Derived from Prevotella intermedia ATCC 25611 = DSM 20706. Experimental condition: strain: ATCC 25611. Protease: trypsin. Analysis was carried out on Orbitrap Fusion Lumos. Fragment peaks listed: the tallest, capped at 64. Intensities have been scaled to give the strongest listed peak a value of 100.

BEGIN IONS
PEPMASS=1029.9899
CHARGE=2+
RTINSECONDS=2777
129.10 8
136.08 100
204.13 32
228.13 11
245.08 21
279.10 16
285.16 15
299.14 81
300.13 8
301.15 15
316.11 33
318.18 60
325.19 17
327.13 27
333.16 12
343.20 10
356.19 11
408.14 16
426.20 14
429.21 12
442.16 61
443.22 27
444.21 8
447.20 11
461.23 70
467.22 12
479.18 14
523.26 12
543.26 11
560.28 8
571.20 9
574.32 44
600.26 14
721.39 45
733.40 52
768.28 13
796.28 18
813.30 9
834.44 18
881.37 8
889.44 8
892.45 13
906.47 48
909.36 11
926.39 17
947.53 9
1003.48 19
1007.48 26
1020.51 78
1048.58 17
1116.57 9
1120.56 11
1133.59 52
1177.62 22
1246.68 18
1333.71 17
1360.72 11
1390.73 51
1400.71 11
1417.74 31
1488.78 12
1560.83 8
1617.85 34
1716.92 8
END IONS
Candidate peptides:
* YYDEAGNLINGQFIE(me)NGK [strong]
Mods: methylation on E15
Molecular formula: C92H135N23O31
Calculated monoisotopic mass: 2057.9694 Da
Intensity explained: 73%
Precursor neutral mass: 2057.965 Da
Residues the ladder does not order: G11-Q12, G17-K18
Peak labels:
| m/z | ion |
|---|---|
| 204.13 | y2 |
| 318.18 | y3 |
| 461.23 | y4 |
| 574.32 | y5 |
| 721.39 | y6 |
| 906.47 | y8 |
| 1020.51 | y9 |
| 1133.59 | y10 |
| 1246.68 | y11 |
| 1360.72 | y12 |
| 1417.74 | y13 |
| 1488.78 | y14 |
| 327.13 | b2 |
| 442.16 | b3 |
| 571.20 | b4 |
| 813.30 | b7 |
| 926.39 | b8 |
| 129.10 | y1-18 |
| 301.15 | y3-17 |
| 443.22 | y4-18 |
| 444.21 | y4-17 |
| 889.44 | y8-17 |
| 1003.48 | y9-17 |
| 1116.57 | y10-17 |
| 1400.71 | y13-17 |
| 796.28 | b7-17 |
| 909.36 | b8-17 |
| 299.14 | a2 |
| 228.13 | internal-NL |
| 245.08 | internal-DE |
| 279.10 | internal-YD |
| 285.16 | internal-GNL |
| 300.13 | internal-NGQ |
| 316.11 | internal-DEA |
| 333.16 | internal-GQF |
| 356.19 | internal-AGNL |
| 408.14 | internal-YDE |
| 447.20 | internal-NGQF |
| 479.18 | internal-YDEA |
| 136.08 | imm(Y) |